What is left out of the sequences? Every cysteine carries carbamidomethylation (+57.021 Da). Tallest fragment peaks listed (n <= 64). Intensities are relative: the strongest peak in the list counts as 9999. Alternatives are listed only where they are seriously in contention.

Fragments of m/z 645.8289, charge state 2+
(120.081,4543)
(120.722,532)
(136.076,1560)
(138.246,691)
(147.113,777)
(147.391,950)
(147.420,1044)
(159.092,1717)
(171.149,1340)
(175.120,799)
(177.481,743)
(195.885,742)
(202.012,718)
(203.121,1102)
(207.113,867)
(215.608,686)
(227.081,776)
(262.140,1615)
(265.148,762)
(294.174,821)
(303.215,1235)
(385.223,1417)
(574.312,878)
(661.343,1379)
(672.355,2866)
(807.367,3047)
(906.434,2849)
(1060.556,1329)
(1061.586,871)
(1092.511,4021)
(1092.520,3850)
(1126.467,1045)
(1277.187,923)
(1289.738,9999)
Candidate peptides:
- VVWVEEMDKR [almost certain]
Calculated monoisotopic mass: 1289.6438 Da | Error: -0.4 ppm | Observed mass: 1289.643 Da | Stretches of unproven order: E5-D8
Marked peaks: 159.092: immonium W | 171.149: a2 | 175.120: y1 | 303.215: y2 | 385.223: b3 | 807.367: y6 | 906.434: y7 | 1092.511: y8

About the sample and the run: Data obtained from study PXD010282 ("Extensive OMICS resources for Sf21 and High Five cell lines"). The study's record names Spodoptera frugiperda and Trichoplusia ni. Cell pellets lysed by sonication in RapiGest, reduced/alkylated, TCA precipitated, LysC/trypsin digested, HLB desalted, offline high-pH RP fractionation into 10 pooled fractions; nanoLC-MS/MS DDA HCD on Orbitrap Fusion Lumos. Recorded for this sample: strain: High Five; material: cells; extract: tryptic peptides, high pH reversed-phase prefractionated; method: MaxQuant Andromeda peak list, HCD FTMS. Protease for the digest: trypsin. The peak lists were processed by MaxQuant, which moves fragments of known charge to their 1+ m/z.